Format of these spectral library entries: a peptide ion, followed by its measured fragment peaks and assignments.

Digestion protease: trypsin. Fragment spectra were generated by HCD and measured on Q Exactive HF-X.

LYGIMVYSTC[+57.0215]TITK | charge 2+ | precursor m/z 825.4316
[104.05:9] = imm(M)
[120.08:45]
[129.10:22] = y1-H2O
[130.09:13] = y1-NH3
[131.07:9]
[133.09:46]
[136.08:61] = imm(Y)
[143.12:12]
[147.11:28] = y1
[175.12:10]
[177.11:17]
[184.11:9]
[187.15:28]
[195.08:11]
[202.09:15]
[212.11:23]
[215.14:20]
[217.14:15]
[233.17:17]
[245.13:19]
[249.16:100] = a2
[255.12:8]
[260.20:19]
[272.18:20]
[277.16:55] = b2
[283.11:11]
[302.16:10] = int GIM
[315.17:12]
[334.18:77] = b3
[341.16:13]
[342.15:25]
[359.18:46]
[419.27:30]
[444.32:13]
[465.22:10] = int YGIM
[472.26:10]
[478.24:11] = y8-H2O^2
[532.19:11]
[532.33:11]
[543.32:68]
[591.32:9]
[625.34:9]
[723.38:11] = y6
[747.42:14]
[772.89:10]
[810.41:25] = y7
[816.50:26]
[850.48:12]
[861.46:28]
[894.93:11]
[952.44:12]
[960.53:20]
[973.48:61] = y8
[987.54:10]
[1002.97:35]
[1030.62:94]
[1059.51:17]
[1061.58:53]
[1072.55:35] = y9
[1190.58:9]
[1203.59:53] = y10
[1360.66:17]
[1373.70:21] = y12
[1375.74:21]
Conf.: confident